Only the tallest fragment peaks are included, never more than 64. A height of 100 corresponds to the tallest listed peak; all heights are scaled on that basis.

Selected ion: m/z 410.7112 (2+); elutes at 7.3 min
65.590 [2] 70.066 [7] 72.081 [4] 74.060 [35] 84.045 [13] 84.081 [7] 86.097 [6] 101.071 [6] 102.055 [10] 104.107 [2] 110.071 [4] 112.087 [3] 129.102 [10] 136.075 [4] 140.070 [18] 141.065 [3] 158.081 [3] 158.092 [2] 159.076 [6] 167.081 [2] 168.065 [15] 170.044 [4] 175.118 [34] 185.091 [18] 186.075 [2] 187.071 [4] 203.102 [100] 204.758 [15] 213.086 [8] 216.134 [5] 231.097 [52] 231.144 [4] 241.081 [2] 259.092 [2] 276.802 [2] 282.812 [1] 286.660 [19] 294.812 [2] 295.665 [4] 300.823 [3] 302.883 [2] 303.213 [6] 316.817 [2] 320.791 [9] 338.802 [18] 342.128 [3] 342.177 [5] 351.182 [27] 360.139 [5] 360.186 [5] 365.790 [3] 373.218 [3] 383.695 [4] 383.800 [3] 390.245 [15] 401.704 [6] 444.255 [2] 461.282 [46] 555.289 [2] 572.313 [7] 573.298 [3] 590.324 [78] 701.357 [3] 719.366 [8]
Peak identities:
m/z 203.102: a2+
m/z 590.324: y5+
m/z 231.097: b2+
m/z 461.282: y4+
m/z 74.060: a1+
m/z 175.118: y1+
m/z 351.182: y6-H2O++
m/z 286.660: y5-H2O++
m/z 390.245: y3+
m/z 84.045: Imm-E-H2O
m/z 102.055: Imm-E
m/z 719.366: y6+
m/z 213.086: b2-H2O+
m/z 84.081: Imm-K-NH3
m/z 572.313: y5-H2O+
m/z 401.704: precursor-H2O++
m/z 159.076: internal AS
m/z 303.213: y2+
m/z 360.139: b3+
m/z 360.186: y6++
m/z 216.134: internal SK
m/z 295.665: y5++
m/z 231.144: y4++
m/z 573.298: y5-NH3+
m/z 701.357: y6-H2O+
m/z 141.065: internal AS-H2O
m/z 112.087: Imm-R-NH3
m/z 342.128: b3-H2O+
m/z 373.218: y3-NH3+
m/z 241.081: internal EE-H2O
m/z 158.092: y1-NH3+
m/z 444.255: y4-NH3+
m/z 259.092: internal EE
Sequence: TEEASKR, 99%
Mods: none; Calculated mass: 819.4086 Da; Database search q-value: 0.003; Taxon: Mus musculus; Termini: one end was not made by the enzyme

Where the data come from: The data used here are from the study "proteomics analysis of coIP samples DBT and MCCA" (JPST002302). Sample from Mus musculus. Sample details: genotype: wild type; treatment: IgG control pull-down. Cleaved with trypsin. The spectra come from Q Exactive, and fragmentation was by HCD.